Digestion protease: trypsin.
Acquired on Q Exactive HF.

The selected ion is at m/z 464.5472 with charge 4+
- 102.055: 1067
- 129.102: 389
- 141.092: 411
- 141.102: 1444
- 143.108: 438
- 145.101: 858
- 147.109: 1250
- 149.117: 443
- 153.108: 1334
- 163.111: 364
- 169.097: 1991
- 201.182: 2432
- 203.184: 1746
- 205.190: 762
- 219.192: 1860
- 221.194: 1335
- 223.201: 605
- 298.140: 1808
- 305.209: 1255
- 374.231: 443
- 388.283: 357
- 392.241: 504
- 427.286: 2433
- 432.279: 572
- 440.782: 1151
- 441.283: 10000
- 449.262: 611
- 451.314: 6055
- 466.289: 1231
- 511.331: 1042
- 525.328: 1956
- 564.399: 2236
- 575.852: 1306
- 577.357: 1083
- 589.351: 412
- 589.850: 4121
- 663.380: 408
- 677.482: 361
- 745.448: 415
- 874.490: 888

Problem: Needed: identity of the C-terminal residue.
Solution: Lysine, symbol K.

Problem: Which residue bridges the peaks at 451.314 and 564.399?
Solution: Observed difference: 113.085. Matching residue: leucine or isoleucine (L/I). Residue mass: 113.084.

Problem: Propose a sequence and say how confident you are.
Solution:
1. (+304.21)-SGK(+304.21)PAELLK(+304.21) 99%

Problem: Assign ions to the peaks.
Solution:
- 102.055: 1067 imm(E)
- 129.102: 389 ?
- 141.092: 411 ?
- 141.102: 1444 int(PA-CO)
- 143.108: 438 ?
- 145.101: 858 ?
- 147.109: 1250 ?
- 149.117: 443 ?
- 153.108: 1334 ?
- 163.111: 364 ?
- 169.097: 1991 int(PA)
- 201.182: 2432 ?
- 203.184: 1746 ?
- 205.190: 762 ?
- 219.192: 1860 ?
- 221.194: 1335 ?
- 223.201: 605 ?
- 298.140: 1808 int(PAE)
- 305.209: 1255 whole tag
- 374.231: 443 ?
- 388.283: 357 ?
- 392.241: 504 b1
- 427.286: 2433 ?
- 432.279: 572 b3-H2O^2+
- 440.782: 1151 ?
- 441.283: 10000 b3^2+
- 449.262: 611 b2
- 451.314: 6055 y1
- 466.289: 1231 ?
- 511.331: 1042 ?
- 525.328: 1956 b5^2+
- 564.399: 2236 y2
- 575.852: 1306 ?
- 577.357: 1083 ?
- 589.351: 412 ?
- 589.850: 4121 b6^2+
- 663.380: 408 ?
- 677.482: 361 y3
- 745.448: 415 ?
- 874.490: 888 ?

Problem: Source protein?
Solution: Transketolase (TKT, A0A452FKN8), residues 595 to 603.

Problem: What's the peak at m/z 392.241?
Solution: m/z 392.241 = b1; the first residue (S), charge 1+.

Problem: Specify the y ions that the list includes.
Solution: y1, y2 and y3.